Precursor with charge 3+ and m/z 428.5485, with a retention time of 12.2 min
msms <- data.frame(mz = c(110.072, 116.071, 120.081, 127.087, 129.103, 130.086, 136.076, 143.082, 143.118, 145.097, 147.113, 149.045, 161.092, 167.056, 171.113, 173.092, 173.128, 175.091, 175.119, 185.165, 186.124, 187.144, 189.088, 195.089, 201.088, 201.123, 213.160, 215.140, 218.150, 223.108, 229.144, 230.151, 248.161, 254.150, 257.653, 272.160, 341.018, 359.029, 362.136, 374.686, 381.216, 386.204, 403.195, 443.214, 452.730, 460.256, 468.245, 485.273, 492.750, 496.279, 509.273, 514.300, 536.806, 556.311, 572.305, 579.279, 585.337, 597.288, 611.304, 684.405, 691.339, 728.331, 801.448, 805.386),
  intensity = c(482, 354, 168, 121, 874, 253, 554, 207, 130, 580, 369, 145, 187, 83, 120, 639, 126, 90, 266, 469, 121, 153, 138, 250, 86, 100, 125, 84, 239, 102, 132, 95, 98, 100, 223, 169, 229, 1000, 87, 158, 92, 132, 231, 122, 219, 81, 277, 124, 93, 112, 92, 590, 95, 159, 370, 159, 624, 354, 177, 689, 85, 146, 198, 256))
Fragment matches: y1 +K at 147.113, y2 +A at 218.150, y3 +Y at 381.216, y4 +S at 468.245, y5 +E at 597.288, y6 +M at 728.331, b2 +GK at 186.124, b4 +EA at 386.204, b5 +V at 485.273, b6 +A at 556.311, y1-H2O at 129.103, y1-NH3 at 130.086, y2-NH3 at 201.123, y5-H2O at 579.279, b9-H2O++ at 443.214, immonium Y at 136.076
Likeliest peptide: GKEAVAMESYAK
Confidence: confident
Also possible: -
Modifications: none
Formula: C55H90N14O19S
Monoisotopic mass: 1282.6227 Da
Precursor error: +0.7 ppm
Explained intensity: 26%
Cleavages seen: 9 of 11
Peptide ends: one end was not made by the enzyme
Residues whose order the peaks leave open: G1-K2, E3-A4

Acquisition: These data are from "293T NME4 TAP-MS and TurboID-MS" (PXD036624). Sample from Homo sapiens. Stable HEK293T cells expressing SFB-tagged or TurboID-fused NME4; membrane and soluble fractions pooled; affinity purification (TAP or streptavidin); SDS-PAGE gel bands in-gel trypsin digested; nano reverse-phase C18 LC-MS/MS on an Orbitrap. The sample: strain: HEK293T; material: cells; treatment: bait: NME4. The digesting enzyme was trypsin. The measurements used Q Exactive HF as the mass spectrometer and HCD for fragmentation.